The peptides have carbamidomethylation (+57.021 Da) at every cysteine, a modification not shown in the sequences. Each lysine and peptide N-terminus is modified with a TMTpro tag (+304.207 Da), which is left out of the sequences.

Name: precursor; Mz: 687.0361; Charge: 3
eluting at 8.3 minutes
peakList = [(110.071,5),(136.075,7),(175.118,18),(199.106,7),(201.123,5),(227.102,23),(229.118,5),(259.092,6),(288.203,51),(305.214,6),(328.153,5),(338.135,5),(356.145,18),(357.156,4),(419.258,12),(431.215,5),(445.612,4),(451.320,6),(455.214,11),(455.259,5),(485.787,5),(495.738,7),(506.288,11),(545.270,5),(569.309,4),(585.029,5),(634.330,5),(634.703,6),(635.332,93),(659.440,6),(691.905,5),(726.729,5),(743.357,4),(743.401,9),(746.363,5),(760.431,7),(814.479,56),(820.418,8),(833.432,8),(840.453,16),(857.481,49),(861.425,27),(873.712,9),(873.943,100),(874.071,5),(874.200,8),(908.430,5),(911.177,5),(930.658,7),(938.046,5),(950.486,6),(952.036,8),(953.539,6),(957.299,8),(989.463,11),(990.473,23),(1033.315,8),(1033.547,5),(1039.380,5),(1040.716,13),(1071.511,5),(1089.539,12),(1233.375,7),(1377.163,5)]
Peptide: NSEPEEVIPSR[Deamidated]LDIR, 0.90
Chemical formula: C82[13C]7H148N22[15N]2O31
Calculated monoisotopic mass: 2058.0918 Da
Share of listed intensity explained: 53%
Backbone bonds with an ion: 10 of 14
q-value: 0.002
Species: Homo sapiens
Observed mass: 2058.086 Da
Residues whose order the peaks leave open: P4-E5, S10-D13
Explained peaks: y1 +R 175.118, y2 +I 288.203, y6 760.431, y7 +P 857.481, y8++ +I 485.787, b1 +N 419.258, b2 +S 506.288, b3 +E 635.332, b5 +PE 861.425, b6 +E 990.473, b7 +V 1089.539, y6-NH3 743.401, y7-NH3 840.453, y8-NH3 953.539, a5 833.432, int. EP-CO 199.106, int. EV-CO 201.123, int. EP 227.102, int. EV 229.118, int. EE 259.092, int. EPE-H2O 338.135, int. EPE 356.145, int. PEEV 455.214, int. IPSR[Deamidated] 455.259, tag ion 305.214

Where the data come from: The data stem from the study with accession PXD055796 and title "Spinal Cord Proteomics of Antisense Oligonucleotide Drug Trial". Sample: Homo sapiens. Recorded for this sample: run type: fraction series; material: spinal cord tissue; extract: high-pH reversed-phase peptide fraction; fraction: 43. The peptides come from proteins digested with trypsin. MS instrument: Orbitrap Astral | fragmentation: HCD.